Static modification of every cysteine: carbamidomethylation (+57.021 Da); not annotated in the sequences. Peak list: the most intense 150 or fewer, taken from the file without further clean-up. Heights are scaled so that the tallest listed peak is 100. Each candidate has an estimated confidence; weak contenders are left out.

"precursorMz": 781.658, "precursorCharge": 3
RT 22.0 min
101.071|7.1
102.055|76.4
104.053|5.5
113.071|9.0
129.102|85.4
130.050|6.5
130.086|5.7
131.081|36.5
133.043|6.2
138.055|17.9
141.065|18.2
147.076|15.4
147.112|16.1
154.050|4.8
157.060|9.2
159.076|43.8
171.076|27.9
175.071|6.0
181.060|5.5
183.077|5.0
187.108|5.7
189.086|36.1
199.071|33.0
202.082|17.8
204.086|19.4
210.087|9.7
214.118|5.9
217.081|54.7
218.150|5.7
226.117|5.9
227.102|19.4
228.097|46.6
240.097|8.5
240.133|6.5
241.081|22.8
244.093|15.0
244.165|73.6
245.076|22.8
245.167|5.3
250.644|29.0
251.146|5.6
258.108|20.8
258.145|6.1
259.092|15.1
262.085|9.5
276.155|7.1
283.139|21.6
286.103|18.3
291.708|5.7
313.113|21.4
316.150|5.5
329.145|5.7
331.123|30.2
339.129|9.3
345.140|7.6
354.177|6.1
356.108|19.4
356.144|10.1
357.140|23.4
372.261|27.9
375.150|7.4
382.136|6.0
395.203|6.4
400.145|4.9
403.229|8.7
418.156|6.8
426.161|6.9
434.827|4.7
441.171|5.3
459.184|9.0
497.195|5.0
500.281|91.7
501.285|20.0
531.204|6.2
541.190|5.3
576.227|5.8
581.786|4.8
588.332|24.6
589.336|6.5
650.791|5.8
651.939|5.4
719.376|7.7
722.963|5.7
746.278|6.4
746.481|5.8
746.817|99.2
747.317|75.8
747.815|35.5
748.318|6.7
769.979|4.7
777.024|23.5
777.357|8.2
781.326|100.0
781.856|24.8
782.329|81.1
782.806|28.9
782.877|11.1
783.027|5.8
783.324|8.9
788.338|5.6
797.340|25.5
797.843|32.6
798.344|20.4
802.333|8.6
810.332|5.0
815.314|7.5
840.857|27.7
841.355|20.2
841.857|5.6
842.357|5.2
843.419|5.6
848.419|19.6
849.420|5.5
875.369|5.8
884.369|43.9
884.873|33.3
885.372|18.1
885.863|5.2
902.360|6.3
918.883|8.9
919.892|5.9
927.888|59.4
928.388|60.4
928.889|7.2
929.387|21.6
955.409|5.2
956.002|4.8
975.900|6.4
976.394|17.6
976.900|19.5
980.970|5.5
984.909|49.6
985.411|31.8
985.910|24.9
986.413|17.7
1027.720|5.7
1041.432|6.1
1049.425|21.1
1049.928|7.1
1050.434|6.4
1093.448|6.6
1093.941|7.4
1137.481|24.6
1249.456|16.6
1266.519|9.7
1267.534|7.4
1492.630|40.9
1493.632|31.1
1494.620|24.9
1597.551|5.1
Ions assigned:
147.112 y1 +K
244.165 y2 +P
372.261 y3 +K
588.332 y5 +SE
719.376 y6 +M
848.419 y7 +E
1137.481 y9 +CE
1266.519 y10 +E
1492.630 y12 +PE
746.817 y12²⁺
797.340 y13²⁺ +T
840.857 y14²⁺ +S
884.369 y15²⁺ +S
927.888 y16²⁺ +S
984.909 y17²⁺ +N
1049.425 y18²⁺ +E
159.076 b2 +AS
375.150 b4 +SE
576.227 b6 +NS
129.102 y1-H2O
130.086 y1-NH3
788.338 y13-H2O²⁺
875.369 y15-H2O²⁺
918.883 y16-H2O²⁺
975.900 y17-H2O²⁺
976.394 y17-NH3²⁺
141.065 b2-H2O
228.097 b3-H2O
357.140 b4-H2O
131.081 a2
147.076 internal-SS-CO
157.060 internal-SS-H2O
171.076 internal-ST-H2O
175.071 internal-SS
189.086 internal-ST
199.071 internal-SE-H2O
202.082 internal-NS
217.081 internal-SE
227.102 internal-PE
240.133 internal-EK-H2O
241.081 internal-EE-H2O
244.093 internal-EN
258.145 internal-EK
259.092 internal-EE
313.113 internal-SEN-H2O
331.123 internal-SEN
356.144 internal-PEE
418.156 internal-SSEN
102.055 immonium E
104.053 immonium M
133.043 immonium C(cam)
245.167 y2 isotope
589.336 y5 isotope
747.317 y12²⁺ isotope
747.815 y12²⁺ 2nd isotope
748.318 y12²⁺ 3rd isotope
797.843 y13²⁺ isotope
798.344 y13²⁺ 2nd isotope
841.355 y14²⁺ isotope
841.857 y14²⁺ 2nd isotope
842.357 y14²⁺ 3rd isotope
849.420 y7 isotope
884.873 y15²⁺ isotope
885.372 y15²⁺ 2nd isotope
928.388 y16²⁺ isotope
928.889 y16²⁺ 2nd isotope
976.900 y17-NH3²⁺ isotope
985.411 y17²⁺ isotope
985.910 y17²⁺ 2nd isotope
986.413 y17²⁺ 3rd isotope
1049.928 y18²⁺ isotope
1050.434 y18²⁺ 2nd isotope
1493.632 y12 isotope
Rank 1: ASSENSSSTPEECEEMSEKPK
Confidence: very high
Not ruled out: n/a
Modified residues: only the fixed ones
Explained intensity: 65%
Backbone bonds with an ion: 16 of 20
Source protein: Nucleolar protein 56 (NOP56, O00567)
Protein positions: 460-480
Taxon: Homo sapiens
Neutral mass: 2341.952 Da

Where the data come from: Sample: Homo sapiens. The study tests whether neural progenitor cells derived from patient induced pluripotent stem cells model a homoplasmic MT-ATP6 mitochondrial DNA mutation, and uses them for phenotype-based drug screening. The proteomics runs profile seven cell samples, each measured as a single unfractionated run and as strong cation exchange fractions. Sample details: method: strong cation exchange fractionation; extract: strong cation exchange peptide fraction; fraction: SCX fraction 3. Fragmentation was done with HCD.